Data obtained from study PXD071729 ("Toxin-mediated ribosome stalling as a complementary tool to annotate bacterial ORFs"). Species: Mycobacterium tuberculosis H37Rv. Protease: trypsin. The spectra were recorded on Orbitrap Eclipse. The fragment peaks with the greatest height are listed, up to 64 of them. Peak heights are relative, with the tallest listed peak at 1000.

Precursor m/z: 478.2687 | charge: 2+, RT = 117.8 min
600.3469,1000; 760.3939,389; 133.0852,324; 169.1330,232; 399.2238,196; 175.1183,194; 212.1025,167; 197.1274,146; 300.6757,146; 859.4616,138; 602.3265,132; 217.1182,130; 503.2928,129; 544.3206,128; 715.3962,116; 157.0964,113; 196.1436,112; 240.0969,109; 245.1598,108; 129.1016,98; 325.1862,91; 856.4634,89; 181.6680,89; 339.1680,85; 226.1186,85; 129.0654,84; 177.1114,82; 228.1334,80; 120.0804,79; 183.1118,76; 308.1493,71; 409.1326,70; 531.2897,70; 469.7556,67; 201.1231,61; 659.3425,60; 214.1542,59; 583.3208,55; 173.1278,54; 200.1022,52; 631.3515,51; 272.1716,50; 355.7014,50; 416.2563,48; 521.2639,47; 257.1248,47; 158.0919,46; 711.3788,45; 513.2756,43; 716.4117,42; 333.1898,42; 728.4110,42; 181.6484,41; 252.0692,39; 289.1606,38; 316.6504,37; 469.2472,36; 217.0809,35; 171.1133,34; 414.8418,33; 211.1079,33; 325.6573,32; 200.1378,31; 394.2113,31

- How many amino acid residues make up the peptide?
  Residue count: 10.

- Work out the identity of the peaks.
  * 600.3469 = y6
* 175.1183 = y1
* 300.6757 = y6++
* 503.2928 = y5
* 157.0964 = b2
* 129.1016 = a2
* 856.4634 = y9
* 339.1680 = b4-NH3
* 228.1334 = b3
* 469.7556 = precursor-NH3++
* 583.3208 = y6-NH3
* 355.7014 = y7-H2O++
* 257.1248 = int(GAQ)
* 158.0919 = y1-NH3
* 711.3788 = y7-NH3
* 333.1898 = y3
* 728.4110 = y7
* 200.1378 = a3

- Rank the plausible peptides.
  VGAQPGLSAR [99%]